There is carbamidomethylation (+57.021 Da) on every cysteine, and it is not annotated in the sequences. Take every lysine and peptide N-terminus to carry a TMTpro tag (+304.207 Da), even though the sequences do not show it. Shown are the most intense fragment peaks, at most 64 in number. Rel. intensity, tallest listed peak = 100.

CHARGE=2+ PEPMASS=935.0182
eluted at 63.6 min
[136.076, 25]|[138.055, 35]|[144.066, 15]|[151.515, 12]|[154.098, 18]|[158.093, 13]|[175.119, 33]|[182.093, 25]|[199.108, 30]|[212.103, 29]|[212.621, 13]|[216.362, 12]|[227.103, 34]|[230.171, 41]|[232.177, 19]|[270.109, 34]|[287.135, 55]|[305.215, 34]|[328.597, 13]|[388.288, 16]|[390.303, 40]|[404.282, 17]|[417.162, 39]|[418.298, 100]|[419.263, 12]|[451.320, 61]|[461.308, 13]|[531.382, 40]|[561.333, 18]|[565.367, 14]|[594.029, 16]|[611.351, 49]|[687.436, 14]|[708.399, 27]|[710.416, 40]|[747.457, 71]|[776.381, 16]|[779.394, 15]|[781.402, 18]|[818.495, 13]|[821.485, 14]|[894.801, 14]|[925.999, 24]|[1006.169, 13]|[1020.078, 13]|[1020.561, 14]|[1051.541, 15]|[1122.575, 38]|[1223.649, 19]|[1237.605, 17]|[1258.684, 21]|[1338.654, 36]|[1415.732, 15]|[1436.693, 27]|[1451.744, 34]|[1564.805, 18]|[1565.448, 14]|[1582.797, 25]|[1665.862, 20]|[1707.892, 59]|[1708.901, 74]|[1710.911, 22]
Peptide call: ILTDADPEVCK (0.99)
Mods: only the fixed ones
Molecular formula: C69[13C]14H139N15[15N]4O26S
Mass error: +0.4 ppm
Intensity explained: 36%
Protein match: NCK-interacting protein with SH3 domain (Nckipsd, Q9ESJ4)
Measured neutral mass: 1868.022 Da
Order not shown by the fragments: D6-E8
Identified fragments:
| m/z | ion |
|---|---|
| 451.320 | y1 |
| 611.351 | y2 |
| 710.416 | y3 |
| 1051.541 | y6 |
| 1122.575 | y7 |
| 1237.605 | y8 |
| 1338.654 | y9 |
| 1451.744 | y10 |
| 418.298 | b1 |
| 531.382 | b2 |
| 747.457 | b4 |
| 818.495 | b5 |
| 1258.684 | b9 |
| 390.303 | a1 |
| 305.215 | intact tag |

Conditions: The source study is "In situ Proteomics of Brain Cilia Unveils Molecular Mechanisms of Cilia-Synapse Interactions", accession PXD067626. Species of origin: Mus musculus. Conditions of this sample: extract: streptavidin-enriched biotinylated proteins; fraction: fraction 4. Peptides were produced with trypsin as the protease. Fragmentation = HCD.